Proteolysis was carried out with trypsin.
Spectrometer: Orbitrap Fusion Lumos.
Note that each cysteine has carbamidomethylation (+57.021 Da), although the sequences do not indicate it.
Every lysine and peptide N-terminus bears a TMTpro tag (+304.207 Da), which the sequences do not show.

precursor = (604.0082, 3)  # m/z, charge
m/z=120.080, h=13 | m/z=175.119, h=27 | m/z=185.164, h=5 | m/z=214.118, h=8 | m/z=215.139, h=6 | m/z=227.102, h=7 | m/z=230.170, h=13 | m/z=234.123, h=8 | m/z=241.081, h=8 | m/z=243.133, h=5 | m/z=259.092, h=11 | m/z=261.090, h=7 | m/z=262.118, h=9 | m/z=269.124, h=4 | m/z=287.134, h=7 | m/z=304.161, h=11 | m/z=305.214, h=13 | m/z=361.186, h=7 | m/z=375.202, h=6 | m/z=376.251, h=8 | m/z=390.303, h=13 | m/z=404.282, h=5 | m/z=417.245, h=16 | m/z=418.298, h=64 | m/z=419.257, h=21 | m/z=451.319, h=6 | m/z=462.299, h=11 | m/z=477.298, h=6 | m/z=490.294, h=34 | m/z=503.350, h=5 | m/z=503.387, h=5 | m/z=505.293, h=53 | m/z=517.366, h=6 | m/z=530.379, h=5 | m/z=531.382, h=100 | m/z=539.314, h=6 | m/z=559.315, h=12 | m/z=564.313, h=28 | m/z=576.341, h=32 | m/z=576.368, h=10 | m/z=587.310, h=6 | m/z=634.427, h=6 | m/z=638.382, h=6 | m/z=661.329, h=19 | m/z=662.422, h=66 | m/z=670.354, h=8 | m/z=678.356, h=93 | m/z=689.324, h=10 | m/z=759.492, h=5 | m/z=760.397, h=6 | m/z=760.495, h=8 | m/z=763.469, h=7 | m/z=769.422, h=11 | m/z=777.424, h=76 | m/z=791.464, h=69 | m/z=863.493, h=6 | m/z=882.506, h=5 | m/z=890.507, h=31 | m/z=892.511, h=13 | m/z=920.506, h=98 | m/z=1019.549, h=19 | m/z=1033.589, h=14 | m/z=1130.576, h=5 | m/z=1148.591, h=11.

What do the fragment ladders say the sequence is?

The 3+ precursor ion, m/z 604.0082, has neutral mass 1809.003 Da.

y ladder, read from the C-terminal end, beginning with water plus a proton (19.018):
y1 175.119: +156.101 = R
y2 304.161: +129.042 = E
y3 417.245: +113.084 = L/I
y4 564.313: +147.068 = F
y5 678.356: +114.043 = N
y6 777.424: +99.068 = V
y7 890.507: +113.083 = L/I
y8 1019.549: +129.042 = E
y9 1148.591: +129.042 = E
From: last y ion; to: whole peptide (MH+); difference: 661.42 = a gap, left open

b ladder, starting at 1.007 for a proton, read from the N-terminus:
b1 418.298: +417.291 = L/I with the terminal +304.21
b2 531.382: +113.084 = L/I
b3 662.422: +131.040 = M
b4 791.464: +129.042 = E
b5 920.506: +129.042 = E
b6 1033.589: +113.083 = L/I

We match the spectrum to LLMEELVNFIER, calculated mass 1809.003 Da. The steps do not tell L from I, so the letters chosen there are not shown by the ladders.

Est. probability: 99%
Ion assignments: 120.080 = imm(F), 175.119 = y1+, 214.118 = internal VN, 215.139 = internal EL-CO, 234.123 = internal NF-CO, 241.081 = internal EE-H2O, 243.133 = internal EL, 259.092 = internal EE, 261.090 = internal ME, 262.118 = internal NF, 287.134 = y2-NH3+, 304.161 = y2+, 305.214 = cleaved tag, 361.186 = internal VNF, 375.202 = internal NFI, 390.303 = a1+, 417.245 = y3+, 418.298 = b1+, 503.387 = a2+, 531.382 = b2+, 564.313 = y4+, 634.427 = a3+, 661.329 = y5-NH3+, 662.422 = b3+, 678.356 = y5+, 760.397 = y6-NH3+, 763.469 = a4+, 777.424 = y6+, 791.464 = b4+, 890.507 = y7+, 892.511 = a5+, 920.506 = b5+, 1019.549 = y8+, 1033.589 = b6+, 1130.576 = y9-H2O+, 1148.591 = y9+